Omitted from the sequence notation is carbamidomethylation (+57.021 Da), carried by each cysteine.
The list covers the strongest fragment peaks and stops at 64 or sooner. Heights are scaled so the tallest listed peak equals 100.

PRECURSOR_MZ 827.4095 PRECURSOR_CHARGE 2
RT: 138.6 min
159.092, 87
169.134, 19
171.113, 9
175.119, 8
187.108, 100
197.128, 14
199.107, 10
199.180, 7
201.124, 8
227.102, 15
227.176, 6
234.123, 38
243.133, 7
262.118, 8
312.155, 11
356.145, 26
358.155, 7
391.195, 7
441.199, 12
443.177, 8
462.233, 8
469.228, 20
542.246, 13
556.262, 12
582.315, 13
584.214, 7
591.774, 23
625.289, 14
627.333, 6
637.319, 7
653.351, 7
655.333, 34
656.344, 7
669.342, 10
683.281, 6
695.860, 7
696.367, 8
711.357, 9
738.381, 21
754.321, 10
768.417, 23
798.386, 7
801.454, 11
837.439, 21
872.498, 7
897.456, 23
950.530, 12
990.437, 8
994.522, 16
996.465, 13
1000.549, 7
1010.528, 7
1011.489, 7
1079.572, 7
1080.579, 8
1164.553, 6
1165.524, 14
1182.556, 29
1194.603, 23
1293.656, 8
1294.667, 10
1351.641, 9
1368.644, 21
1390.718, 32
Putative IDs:
  VSPEELIENGNWVAP | 99%
Modifications: none
Molecular formula: C74H112N18O25
Monoisotopic mass: 1652.8046 Da
Mass error: -0.1 ppm
Explained intensity: 46%
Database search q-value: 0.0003
Protein match: Phosphomethylpyrimidine synthase (thiC, O67259)
Residues: 443-457
Taxon: Aquifex aeolicus
Precursor neutral mass: 1652.804 Da
Peak assignments: {"159.092": "W immonium", "187.108": "b2", "356.145": "PEE internal", "443.177": "SPEE internal", "469.228": "PEEL internal", "542.246": "b5", "582.315": "PEELI internal", "627.333": "a6", "637.319": "b6-H2O", "655.333": "b6", "711.357": "PEELIE internal", "768.417": "b7", "897.456": "b8", "1011.489": "b9", "1164.553": "b11-H2O", "1165.524": "b11-NH3", "1182.556": "b11", "1368.644": "b12"}
Probable co-eluting peptide: NFPVDELVLYASER/2 at m/z 826.42, with y1 175.119, b2 262.118, y3 391.195, y4 462.233, y5 625.289, y6 738.381, y8 950.530, y9 1079.572, y10 1194.603, y12 1390.718

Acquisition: This one is from Aquifex aeolicus. Experimental condition: strain: VF5; material: cells; medium: SME mineral medium with H2/CO2 and thiosulfate; time: late exponential phase; extract: soluble fraction. Proteolysis was carried out with trypsin. Spectra were recorded on Q Exactive using HCD fragmentation.